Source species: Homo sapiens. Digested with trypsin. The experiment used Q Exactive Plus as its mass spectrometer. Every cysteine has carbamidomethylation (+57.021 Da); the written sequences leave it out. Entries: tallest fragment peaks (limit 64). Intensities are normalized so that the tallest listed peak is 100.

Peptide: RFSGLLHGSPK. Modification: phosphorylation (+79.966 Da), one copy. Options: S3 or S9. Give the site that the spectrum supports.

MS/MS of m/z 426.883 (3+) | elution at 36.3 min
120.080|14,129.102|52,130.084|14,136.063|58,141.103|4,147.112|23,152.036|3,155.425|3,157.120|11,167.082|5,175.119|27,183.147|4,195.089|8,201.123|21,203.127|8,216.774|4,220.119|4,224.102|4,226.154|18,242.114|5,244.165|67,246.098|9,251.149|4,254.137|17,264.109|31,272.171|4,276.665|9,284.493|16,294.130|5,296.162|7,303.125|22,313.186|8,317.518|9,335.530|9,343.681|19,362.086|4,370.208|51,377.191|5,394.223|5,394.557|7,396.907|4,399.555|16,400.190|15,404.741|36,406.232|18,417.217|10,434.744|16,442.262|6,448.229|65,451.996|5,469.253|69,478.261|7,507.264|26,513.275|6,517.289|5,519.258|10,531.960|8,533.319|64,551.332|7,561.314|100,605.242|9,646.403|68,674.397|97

S9 is the site: RFSGLLHGS[Phospho]PK. The evidence from b(4) at 448.229, b(5) at 561.314 and b(6) at 674.397 fits S9 and not S3.

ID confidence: 0.99
Fragment ions: [(120.080, "Imm-F"), (129.102, "y(1)-H2O"), (130.084, "y(1)-NH3"), (147.112, "y(1)"), (195.089, "internal HG"), (226.154, "y(2)-H2O"), (244.165, "y(2)"), (251.149, "internal LH"), (254.137, "y(5)-H3PO4^2"), (303.125, "y(5)^2"), (313.186, "y(3)-H3PO4"), (362.086, "internal HGS[Phospho]"), (370.208, "y(4)-H3PO4"), (394.223, "p-H3PO4^3"), (394.557, "p-H3PO4^3 M+1"), (406.232, "b(7)^2"), (434.744, "b(8)^2"), (448.229, "b(4)"), (469.253, "b(9)-H3PO4^2"), (507.264, "y(5)-H3PO4"), (533.319, "a(5)"), (561.314, "b(5)"), (605.242, "y(5)"), (646.403, "a(6)"), (674.397, "b(6)")]